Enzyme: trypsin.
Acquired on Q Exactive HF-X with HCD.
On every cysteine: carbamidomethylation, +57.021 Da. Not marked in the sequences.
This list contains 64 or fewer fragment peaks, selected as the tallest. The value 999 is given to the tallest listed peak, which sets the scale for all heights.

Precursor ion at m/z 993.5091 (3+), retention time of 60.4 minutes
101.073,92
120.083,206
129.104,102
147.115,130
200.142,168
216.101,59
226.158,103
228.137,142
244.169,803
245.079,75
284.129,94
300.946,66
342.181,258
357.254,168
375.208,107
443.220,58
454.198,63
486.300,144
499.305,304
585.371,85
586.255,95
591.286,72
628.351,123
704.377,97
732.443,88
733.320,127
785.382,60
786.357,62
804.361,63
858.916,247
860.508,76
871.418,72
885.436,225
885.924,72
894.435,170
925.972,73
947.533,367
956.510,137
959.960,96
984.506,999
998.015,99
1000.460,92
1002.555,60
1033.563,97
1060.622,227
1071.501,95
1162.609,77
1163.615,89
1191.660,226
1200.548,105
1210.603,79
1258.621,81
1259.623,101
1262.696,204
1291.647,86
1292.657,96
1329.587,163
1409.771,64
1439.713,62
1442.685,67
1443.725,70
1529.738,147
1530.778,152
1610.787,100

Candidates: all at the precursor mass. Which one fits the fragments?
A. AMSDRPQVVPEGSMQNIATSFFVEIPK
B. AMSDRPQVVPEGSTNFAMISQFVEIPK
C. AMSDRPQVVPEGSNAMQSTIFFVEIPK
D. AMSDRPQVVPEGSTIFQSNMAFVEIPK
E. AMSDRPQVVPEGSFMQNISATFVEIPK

Choice B (AMSDRPQVVPEGSTNFAMISQFVEIPK). Ion matches (b and y): 12 for A, 21 for B, 12 for C, 12 for D and 12 for E.

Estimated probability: 99%
Peak annotations: 101.073 = imm(Q), 120.083 = imm(F), 129.104 = y1-H2O+, 147.115 = y1+, 200.142 = internal QV-CO, 216.101 = internal TN, 226.158 = y2-H2O+, 228.137 = internal QV, 244.169 = y2+, 284.129 = internal PEG, 357.254 = y3+, 375.208 = internal QFV, 443.220 = b8++, 486.300 = y4+, 585.371 = y5+, 586.255 = internal PEGSTN, 732.443 = y6+, 785.382 = b15++, 786.357 = b7+, 858.916 = b16++, 860.508 = y7+, 885.436 = b8+, 885.924 = b17-NH3++, 894.435 = b17++, 947.533 = y8+, 956.510 = a9+, 959.960 = b18++, 984.506 = b9+, 998.015 = y18++, 1060.622 = y9+, 1191.660 = y10+, 1210.603 = b11+, 1262.696 = y11+, 1409.771 = y12+
Looks chimeric with: EDLTSLEEAEAYDMLMK, 2+, precursor 994.46. Ions: 245.079 = b2+, 871.418 = y7+, 1000.460 = y8+, 1071.501 = y9+, 1200.548 = y10+, 1329.587 = y11+